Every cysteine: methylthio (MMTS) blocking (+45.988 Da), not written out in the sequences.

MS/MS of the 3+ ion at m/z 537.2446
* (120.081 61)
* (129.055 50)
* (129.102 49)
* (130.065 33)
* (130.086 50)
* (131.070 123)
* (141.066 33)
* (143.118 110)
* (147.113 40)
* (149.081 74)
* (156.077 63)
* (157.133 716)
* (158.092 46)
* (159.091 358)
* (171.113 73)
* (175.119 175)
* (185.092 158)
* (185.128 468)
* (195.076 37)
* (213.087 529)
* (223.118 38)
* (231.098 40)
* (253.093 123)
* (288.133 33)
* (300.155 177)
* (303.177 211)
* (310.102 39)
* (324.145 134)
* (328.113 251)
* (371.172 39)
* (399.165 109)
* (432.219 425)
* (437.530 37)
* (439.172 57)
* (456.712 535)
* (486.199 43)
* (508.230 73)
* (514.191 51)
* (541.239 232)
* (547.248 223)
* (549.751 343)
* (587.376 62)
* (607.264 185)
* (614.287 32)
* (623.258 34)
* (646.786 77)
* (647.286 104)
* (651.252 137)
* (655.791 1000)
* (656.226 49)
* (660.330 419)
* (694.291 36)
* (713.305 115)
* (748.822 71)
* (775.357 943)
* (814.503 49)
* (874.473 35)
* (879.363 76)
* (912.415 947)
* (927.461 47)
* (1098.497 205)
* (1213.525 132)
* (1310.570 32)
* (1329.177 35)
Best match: LADPDWHDLDEGAR 0.99
PTMs: none; Chemical formula: C69H100N20O25; Cleavages seen: 12 of 13; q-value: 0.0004; Observed mass: 1608.712 Da; Cleavage: one end was not made by the enzyme; Residues whose order the peaks leave open: G12-A13
Peaks accounted for: a2 157.133, y1-NH3 158.092, W immonium 159.091, y1 175.119, DP-CO internal 185.092, b2 185.128, DP internal 213.087, HD internal 253.093, b3 300.155, y3 303.177, WH internal 324.145, DPD internal 328.113, PDW internal 399.165, y4 432.219, y11+++ 437.530, DWH internal 439.172, y8++ 456.712, DPDW internal 514.191, y9-NH3++ 541.239, y5 547.248, y9++ 549.751, y10++ 607.264, y11-H2O++ 646.786, y11-H2O++ 13C 647.286, PDWHD internal 651.252, y11++ 655.791, y6 660.330, y12++ 713.305, y13++ 748.822, y7 775.357, y8 912.415, y9 1098.497, y10 1213.525, y11 1310.570

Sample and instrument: Source organism: Marchantia polymorpha. The proteins were cleaved with trypsin. Tandem mass spectra were obtained on Orbitrap Exploris 480 by means of HCD fragmentation.